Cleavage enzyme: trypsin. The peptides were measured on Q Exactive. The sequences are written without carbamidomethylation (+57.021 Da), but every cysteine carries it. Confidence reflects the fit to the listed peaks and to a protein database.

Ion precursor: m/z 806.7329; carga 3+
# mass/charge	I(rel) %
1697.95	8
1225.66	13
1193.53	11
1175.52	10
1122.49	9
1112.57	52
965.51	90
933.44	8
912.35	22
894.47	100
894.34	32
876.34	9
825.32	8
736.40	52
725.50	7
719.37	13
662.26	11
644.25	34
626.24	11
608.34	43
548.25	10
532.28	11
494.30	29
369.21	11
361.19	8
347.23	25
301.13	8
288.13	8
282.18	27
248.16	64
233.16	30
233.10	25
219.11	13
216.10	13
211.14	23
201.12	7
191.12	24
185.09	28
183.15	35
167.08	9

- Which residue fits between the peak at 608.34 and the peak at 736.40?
  Here the gap is 128.06, a match for glutamine (Q) with its residue mass of 128.06.

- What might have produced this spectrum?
  EMWNTYSPIALFASAQNFVTK - 0.99

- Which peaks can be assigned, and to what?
  - 167.08: internal SP-18
- 183.15: internal PI-28
- 185.09: internal SP
- 191.12: internal FA-28
- 201.12: internal VT
- 211.14: internal PI
- 216.10: internal NT
- 219.11: internal FA
- 233.10: a2
- 248.16: y2
- 282.18: internal PIA
- 301.13: internal WN
- 347.23: y3
- 361.19: internal NFV
- 369.21: internal SPIA
- 494.30: y4
- 608.34: y5
- 644.25: b5-18
- 662.26: b5
- 719.37: y6-17
- 736.40: y6
- 825.32: b6
- 894.34: b7-18
- 894.47: y8
- 912.35: b7
- 965.51: y9
- 1112.57: y10
- 1122.49: b9
- 1175.52: b10-18
- 1193.53: b10
- 1225.66: y11